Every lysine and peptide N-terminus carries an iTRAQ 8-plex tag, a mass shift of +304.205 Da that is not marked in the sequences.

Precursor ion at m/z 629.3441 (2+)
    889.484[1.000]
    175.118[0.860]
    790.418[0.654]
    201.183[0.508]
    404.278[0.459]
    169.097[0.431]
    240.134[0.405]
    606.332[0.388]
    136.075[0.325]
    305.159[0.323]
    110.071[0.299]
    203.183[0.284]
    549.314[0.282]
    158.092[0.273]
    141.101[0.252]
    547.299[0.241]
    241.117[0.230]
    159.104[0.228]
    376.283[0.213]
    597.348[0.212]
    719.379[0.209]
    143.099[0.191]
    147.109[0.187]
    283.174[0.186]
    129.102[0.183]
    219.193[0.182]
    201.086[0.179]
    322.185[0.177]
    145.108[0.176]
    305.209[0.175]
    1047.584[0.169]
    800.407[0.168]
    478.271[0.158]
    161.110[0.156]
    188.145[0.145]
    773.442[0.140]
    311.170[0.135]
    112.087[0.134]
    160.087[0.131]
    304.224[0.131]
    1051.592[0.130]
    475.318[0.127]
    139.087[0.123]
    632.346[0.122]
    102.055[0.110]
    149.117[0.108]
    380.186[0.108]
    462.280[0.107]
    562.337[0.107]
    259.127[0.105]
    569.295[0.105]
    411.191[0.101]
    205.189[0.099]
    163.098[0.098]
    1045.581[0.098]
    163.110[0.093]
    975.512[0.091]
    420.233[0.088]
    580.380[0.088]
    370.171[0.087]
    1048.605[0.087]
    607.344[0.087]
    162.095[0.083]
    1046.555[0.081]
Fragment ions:
- 175.118: y1
- 322.185: y2
- 478.271: y4
- 549.314: y5
- 404.278: b1
- 475.318: b2
- 562.337: b3
- 158.092: y1-NH3
- 305.159: y2-NH3
- 632.346: y6-CH4SO
- 719.379: y7-CH4SO
- 790.418: y8-CH4SO
- 773.442: b6-CH4SO
- 376.283: a1
- 597.348: p-CH4SO++
- 112.087: immonium R-NH3
- 305.209: intact tag
Rank 1: VASM[Oxidation]AGVFR
How sure: probable
Modifications: oxidation on M4 | Chemical formula: C48[13C]7H92N15[15N]O15S | Calculated monoisotopic mass: 1256.6854 Da | Error: -9.3 ppm | Bonds covered: 7 of 8 | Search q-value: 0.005 | Taxon: Phaeodactylum tricornutum | Precursor neutral mass: 1256.674 Da

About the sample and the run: The sample was prepared from Phaeodactylum tricornutum. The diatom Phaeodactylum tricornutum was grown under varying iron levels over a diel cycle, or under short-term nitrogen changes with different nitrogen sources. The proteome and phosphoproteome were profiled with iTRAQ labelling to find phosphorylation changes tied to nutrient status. Sample conditions: material: cells. Digestion enzyme: trypsin. Spectrometer: LTQ Orbitrap Velos.